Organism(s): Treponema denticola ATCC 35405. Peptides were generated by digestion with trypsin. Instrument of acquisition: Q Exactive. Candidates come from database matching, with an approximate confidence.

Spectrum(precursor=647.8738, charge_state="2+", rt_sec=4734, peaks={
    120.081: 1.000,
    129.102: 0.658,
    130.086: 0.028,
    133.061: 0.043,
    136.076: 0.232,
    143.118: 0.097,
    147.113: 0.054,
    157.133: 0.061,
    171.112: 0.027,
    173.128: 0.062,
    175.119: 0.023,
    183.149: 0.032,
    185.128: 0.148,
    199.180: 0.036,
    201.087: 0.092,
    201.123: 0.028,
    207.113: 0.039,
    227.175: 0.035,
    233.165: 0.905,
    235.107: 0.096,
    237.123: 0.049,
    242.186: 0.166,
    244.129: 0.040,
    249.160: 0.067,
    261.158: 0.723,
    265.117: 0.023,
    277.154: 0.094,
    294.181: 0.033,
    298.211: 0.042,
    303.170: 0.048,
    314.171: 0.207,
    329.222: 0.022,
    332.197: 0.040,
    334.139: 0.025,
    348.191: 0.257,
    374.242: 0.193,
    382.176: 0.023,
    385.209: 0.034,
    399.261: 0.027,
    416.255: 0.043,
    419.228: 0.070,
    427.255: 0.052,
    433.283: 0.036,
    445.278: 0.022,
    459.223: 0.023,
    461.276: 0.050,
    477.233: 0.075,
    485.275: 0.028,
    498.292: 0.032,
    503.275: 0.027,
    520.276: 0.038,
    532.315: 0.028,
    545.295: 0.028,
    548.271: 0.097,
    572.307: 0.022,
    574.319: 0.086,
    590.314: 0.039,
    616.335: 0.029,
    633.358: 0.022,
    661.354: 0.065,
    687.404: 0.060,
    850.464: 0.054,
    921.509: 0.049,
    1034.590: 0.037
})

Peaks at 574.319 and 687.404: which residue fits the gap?
The match is leucine or isoleucine (L/I): gap 113.085, residue mass 113.084.

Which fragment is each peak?
Imm-F at 120.081; y1 at 133.061; Imm-Y at 136.076; internal LA-28 at 157.133; internal LA at 185.128; internal LL-28 at 199.180; internal AE at 201.087; internal AY-28 at 207.113; internal LL at 227.175; a2 at 233.165; internal AY at 235.107; internal LK at 242.186; y2-17 at 244.129; internal YL-28 at 249.160; b2 at 261.158; internal YL at 277.154; internal LLA at 298.211; internal LAE at 314.171; internal LAY at 348.191; b3 at 374.242; internal AYLA at 419.228; internal LAEL at 427.255; b4 at 445.278; internal LLAY at 461.276; internal YLAE at 477.233; y4-18 at 485.275; y4 at 503.275; y5 at 574.319; y6 at 687.404; y7 at 850.464; b8 at 921.509; b9 at 1034.590

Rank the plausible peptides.
FLLAYLAELKN - 0.99

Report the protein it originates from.
Cytosol non-specific dipeptidase (TDE_2228, Q73KJ0), residues 471 to 481.

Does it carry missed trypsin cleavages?
n = 1; after K10.

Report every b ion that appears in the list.
b2, b3, b4, b8 and b9.